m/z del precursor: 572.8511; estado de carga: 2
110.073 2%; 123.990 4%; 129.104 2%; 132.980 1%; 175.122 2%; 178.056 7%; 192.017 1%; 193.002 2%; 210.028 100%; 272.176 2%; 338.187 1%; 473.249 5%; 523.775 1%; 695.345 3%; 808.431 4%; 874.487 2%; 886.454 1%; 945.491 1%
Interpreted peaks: no ion series assigned
Sequence: KPVMLIGTGTK [toss-up]
Precursor neutral mass: 1143.688 Da

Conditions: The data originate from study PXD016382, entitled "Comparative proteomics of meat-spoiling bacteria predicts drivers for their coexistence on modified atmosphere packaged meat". Sample details: material: bacterial cells; medium: meat simulation medium; time: exponential growth phase. The proteins had been digested by trypsin. Acquisition: HCD on Q Exactive HF-X.